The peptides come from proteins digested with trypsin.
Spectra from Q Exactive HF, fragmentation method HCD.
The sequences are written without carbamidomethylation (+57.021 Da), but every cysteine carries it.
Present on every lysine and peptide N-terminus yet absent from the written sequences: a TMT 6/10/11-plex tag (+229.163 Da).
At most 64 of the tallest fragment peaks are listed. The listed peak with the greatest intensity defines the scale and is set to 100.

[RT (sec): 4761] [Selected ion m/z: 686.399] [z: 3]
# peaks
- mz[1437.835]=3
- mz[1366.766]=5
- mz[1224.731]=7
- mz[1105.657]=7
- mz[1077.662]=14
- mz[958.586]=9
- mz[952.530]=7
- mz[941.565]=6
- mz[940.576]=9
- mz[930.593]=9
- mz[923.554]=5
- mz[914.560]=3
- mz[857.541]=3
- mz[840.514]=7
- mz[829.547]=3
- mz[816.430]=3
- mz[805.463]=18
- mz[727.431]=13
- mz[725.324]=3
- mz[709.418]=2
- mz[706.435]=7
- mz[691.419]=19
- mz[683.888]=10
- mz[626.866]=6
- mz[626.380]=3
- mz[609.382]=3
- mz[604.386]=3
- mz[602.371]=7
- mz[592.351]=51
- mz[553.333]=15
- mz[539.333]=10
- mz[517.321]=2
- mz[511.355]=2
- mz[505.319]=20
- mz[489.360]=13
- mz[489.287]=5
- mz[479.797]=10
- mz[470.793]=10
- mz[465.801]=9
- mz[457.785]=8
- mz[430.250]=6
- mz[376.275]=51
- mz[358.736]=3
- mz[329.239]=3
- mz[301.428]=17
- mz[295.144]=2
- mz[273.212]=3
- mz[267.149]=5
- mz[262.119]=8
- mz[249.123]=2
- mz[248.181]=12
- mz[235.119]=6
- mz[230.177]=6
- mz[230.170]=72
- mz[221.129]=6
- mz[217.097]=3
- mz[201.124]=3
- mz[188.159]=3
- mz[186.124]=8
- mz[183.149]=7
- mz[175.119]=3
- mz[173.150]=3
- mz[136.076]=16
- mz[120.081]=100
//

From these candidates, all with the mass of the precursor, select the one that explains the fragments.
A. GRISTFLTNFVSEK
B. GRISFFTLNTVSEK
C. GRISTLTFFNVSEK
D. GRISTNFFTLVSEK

It is C, GRISTLTFFNVSEK.

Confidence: 99%
Labelled peaks: imm F = 120.08 | whole tag = 230.17 | y1 = 376.28 | y3 = 592.35 | y2 = 505.32 | y4 = 691.42 | y5 = 805.46 | b8(2+) = 553.33 | a8 = 1077.66 | b5-NH3 = 727.43 | b7(2+) = 479.80 | b10(2+) = 683.89 | b7-H2O(2+) = 470.79 | b7 = 958.59 | a7 = 930.59 | b7-H2O = 940.58 | FN internal = 262.12 | b8 = 1105.66 | b6-NH3 = 840.51 | y6 = 952.53 | b7-NH3 = 941.57 | TF-CO internal = 221.13 | b9(2+) = 626.87 | FF-CO internal = 267.15 | b10 = 1366.77 | b6 = 857.54 | a6 = 829.55 | b4-NH3 = 626.38 | IS internal = 201.12 | TF internal = 249.12 | FF internal = 295.14